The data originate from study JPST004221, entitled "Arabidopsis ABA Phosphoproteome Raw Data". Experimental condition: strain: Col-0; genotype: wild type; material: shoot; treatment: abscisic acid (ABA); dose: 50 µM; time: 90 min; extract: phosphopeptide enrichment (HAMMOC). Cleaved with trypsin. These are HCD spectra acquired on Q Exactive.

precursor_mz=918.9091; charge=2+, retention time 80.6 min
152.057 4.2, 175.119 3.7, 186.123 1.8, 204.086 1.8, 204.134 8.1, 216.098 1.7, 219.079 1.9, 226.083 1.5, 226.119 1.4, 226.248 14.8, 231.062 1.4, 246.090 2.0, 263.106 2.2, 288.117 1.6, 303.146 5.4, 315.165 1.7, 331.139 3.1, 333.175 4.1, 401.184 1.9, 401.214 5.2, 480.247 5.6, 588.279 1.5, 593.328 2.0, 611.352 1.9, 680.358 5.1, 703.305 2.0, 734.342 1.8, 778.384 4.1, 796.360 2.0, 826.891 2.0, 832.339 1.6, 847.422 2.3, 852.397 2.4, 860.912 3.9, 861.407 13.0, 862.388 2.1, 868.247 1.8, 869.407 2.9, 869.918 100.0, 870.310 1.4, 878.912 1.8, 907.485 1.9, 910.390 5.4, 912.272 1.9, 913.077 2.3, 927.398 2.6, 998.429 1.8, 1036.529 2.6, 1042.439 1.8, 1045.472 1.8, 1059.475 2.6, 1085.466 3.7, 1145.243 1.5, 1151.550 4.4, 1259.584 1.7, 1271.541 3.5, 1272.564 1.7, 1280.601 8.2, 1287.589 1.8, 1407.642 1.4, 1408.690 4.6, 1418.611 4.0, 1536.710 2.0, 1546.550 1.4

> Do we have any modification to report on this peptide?
The answer is yes: phosphorylation on S2.

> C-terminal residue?
Lysine, i.e. K.

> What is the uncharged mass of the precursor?
Mass (neutral) 1835.804 Da, computed as (m/z − 1.00728) × 2.

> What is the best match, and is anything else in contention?
1. NS[Phospho]FKEDENLSLFEGK (0.99)

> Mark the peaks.
186.12 y2-H2O
204.13 y2
315.17 y3-H2O
331.14 b3-H3PO4
333.18 y3
480.25 y4
588.28 b5-H3PO4
593.33 y5
680.36 y6
703.31 b6-H3PO4
778.38 y13²⁺
832.34 b7-H3PO4
869.92 p-H3PO4²⁺
907.49 y8
910.39 p-NH3²⁺
1036.53 y9
1059.48 b9-H3PO4
1151.55 y10
1259.58 b11-H3PO4
1280.60 y11
1408.69 y12

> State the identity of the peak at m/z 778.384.
m/z 778.384 is y13²⁺: the last 13 residues (FKEDENLSLFEGK), charge 2+.